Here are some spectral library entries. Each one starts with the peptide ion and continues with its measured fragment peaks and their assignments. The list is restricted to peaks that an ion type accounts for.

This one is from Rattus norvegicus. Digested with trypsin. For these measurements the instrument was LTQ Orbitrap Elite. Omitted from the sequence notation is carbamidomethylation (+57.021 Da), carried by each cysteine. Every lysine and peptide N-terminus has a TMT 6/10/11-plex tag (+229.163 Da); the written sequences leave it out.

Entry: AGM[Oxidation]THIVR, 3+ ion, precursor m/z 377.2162
110.071 100 imm. H
158.093 9 y1-NH3
175.119 45 y1
230.170 55 tag ion
262.669 32 y4 2+
273.212 12 a1
274.187 26 y2
301.208 14 b1
355.883 12 prec-CH4SO 3+
358.229 30 b2
387.272 55 y3
441.266 20 b3-CH4SO
505.265 9 b3
524.329 15 y4
542.314 21 b4-CH4SO
Certainty: firm, 99%

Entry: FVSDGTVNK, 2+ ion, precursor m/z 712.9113
230.170 100 tag ion
349.244 18 a1
376.276 27 y1
377.239 43 b1
448.312 6 a2
473.292 3 y2-NH3
476.307 22 b2
490.319 20 y2
535.344 3 a3
563.338 8 b3
589.386 8 y3
678.367 34 b4
703.907 4 prec-H2O 2+
704.403 5 prec-NH3 2+
707.393 6 a5
735.389 3 b5
747.457 30 y5
808.441 5 a6
836.435 9 b6
862.481 9 y6
907.507 3 a7
932.496 3 y7-NH3
935.501 8 b7
949.515 21 y7
1048.583 15 y8
1049.555 6 b8
Certainty: firm, 99%